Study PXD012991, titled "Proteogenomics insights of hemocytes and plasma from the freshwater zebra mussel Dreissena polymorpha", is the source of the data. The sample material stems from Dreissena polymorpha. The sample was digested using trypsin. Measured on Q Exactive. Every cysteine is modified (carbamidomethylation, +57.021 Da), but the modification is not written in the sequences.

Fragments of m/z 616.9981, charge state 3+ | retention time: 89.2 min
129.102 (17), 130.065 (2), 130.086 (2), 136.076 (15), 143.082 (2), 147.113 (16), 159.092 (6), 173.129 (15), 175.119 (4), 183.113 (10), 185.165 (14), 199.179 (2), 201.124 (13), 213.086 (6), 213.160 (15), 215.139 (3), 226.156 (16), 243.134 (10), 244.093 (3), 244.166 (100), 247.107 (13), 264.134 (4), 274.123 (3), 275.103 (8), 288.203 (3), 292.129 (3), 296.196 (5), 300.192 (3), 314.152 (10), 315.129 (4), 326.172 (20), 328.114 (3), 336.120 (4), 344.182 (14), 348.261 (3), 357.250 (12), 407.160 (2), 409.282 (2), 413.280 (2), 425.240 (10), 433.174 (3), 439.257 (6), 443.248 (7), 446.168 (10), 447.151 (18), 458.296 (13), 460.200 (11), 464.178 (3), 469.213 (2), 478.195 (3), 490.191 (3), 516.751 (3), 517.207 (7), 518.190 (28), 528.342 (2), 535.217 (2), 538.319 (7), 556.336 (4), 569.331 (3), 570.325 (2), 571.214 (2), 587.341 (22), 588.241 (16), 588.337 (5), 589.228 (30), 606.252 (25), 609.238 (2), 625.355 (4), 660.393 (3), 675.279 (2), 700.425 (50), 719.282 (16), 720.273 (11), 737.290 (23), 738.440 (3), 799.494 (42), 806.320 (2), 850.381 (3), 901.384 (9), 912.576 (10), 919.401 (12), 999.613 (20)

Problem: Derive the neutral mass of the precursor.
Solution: The calculation (m/z − 1.00728) × 3 returns 1847.972 Da.

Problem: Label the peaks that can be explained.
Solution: 147.113 [y1 +K]; 244.166 [y2 +P]; 357.250 [y3 +L]; 458.296 [y4 +T]; 587.341 [y5 +E]; 700.425 [y6 +L]; 799.494 [y7 +V]; 912.576 [y8 +L]; 999.613 [y9 +S]; 292.129 [b2 +QY]; 464.178 [b4 +GD]; 535.217 [b5 +A]; 606.252 [b6 +A]; 737.290 [b7 +M]; 850.381 [b8 +L]; 129.102 [y1-H2O]; 130.086 [y1-NH3]; 226.156 [y2-H2O]; 569.331 [y5-H2O]; 275.103 [b2-NH3]; 446.168 [b4-H2O]; 447.151 [b4-NH3]; 517.207 [b5-H2O]; 518.190 [b5-NH3]; 588.241 [b6-H2O]; 589.228 [b6-NH3]; 719.282 [b7-H2O]; 720.273 [b7-NH3]; 919.401 [b9-H2O]; 264.134 [a2]; 143.082 [AA internal]; 173.129 [LS-CO internal]; 183.113 [LS-H2O internal]; 185.165 [LV-CO internal]; 201.124 [LS internal]; 213.160 [LV internal]; 215.139 [TL internal]; 243.134 [LE internal]; 244.093 [GDA internal]; 274.123 [AAM internal]; 300.192 [SLV internal]; 315.129 [GDAA internal]; 326.172 [LET-H2O internal]; 336.120 [YGD internal]; 344.182 [LET internal]; 407.160 [YGDA internal]; 443.248 [VLET internal]; 136.076 [immonium Y]

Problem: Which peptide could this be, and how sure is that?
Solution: QYGDAAMLSLVLETLPK (very high, 99%)

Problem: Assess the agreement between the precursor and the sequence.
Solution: The m/z calculates to 616.9974, so the error is +1.2 ppm.

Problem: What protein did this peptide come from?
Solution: Band 7 domain-containing protein (DPMN_008457, A0A9D4RZP2), residues 350 to 366.

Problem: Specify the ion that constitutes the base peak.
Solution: m/z 244.166 is assigned as y2, that is, the last 2 residues (PK), charge 1+.

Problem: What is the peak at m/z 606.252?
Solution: The identity of the m/z 606.252 peak is b6: the first 6 residues (QYGDAA), charge 1+.